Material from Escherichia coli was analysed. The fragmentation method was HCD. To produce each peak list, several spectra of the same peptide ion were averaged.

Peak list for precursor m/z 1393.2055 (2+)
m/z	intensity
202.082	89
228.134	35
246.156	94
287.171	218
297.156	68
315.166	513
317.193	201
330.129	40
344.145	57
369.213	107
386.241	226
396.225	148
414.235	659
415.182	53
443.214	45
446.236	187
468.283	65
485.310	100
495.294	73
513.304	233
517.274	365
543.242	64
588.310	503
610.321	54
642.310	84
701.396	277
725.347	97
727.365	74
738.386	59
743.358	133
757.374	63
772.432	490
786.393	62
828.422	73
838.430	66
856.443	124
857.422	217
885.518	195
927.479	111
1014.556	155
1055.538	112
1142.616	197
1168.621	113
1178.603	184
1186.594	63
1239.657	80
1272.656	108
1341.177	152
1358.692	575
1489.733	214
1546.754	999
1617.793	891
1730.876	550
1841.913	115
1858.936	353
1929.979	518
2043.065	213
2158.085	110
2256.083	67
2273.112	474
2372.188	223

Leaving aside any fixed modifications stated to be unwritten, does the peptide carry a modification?
Yes, specifically deamidation on N7.

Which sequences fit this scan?
SGGLVVN[+0.9840]DIAQLAGMSEQEIALAAEAAR, very high, 99%

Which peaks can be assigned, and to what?
202.082 [b3], 228.134 [GGL internal], 246.156 [y2], 287.171 [a4], 297.156 [b4-H2O], 315.166 [b4], 317.193 [y3], 330.129 [VN[+0.9840]D internal], 344.145 [N[+0.9840]DI internal], 386.241 [a5], 396.225 [b5-H2O], 414.235 [b5], 415.182 [N[+0.9840]DIA internal], 443.214 [VN[+0.9840]DI internal], 446.236 [y4], 485.310 [a6], 495.294 [b6-H2O], 513.304 [b6], 517.274 [y5], 588.310 [y6], 610.321 [b7-H2O], 701.396 [y7], 725.347 [b8-H2O], 743.358 [b8], 772.432 [y8], 838.430 [b9-H2O], 856.443 [b9], 857.422 [y17-NH3^2], 885.518 [y9], 927.479 [b10], 1014.556 [y10], 1055.538 [b11], 1142.616 [y11], 1168.621 [b12], 1186.594 [y23^2], 1239.657 [b13], 1341.177 [y27-NH3^2], 1358.692 [y13], 1489.733 [y14], 1546.754 [y15], 1617.793 [y16], 1730.876 [y17], 1841.913 [y18-NH3], 1858.936 [y18], 1929.979 [y19], 2043.065 [y20], 2158.085 [y21], 2256.083 [y22-NH3], 2273.112 [y22], 2372.188 [y23]

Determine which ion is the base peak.
Peak m/z 1546.754 -> y15: the last 15 residues (GMSEQEIALAAEAAR), charge 1+.

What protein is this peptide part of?
Dipeptidyl carboxypeptidase (dcp, P24171), residues 182 to 209.

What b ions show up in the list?
b3, b4, b5, b6, b8, b9, b10, b11, b12 and b13.

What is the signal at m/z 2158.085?
The annotation at m/z 2158.085 is y21, which stands for the last 21 residues (DIAQLAGMSEQEIALAAEAAR), charge 1+.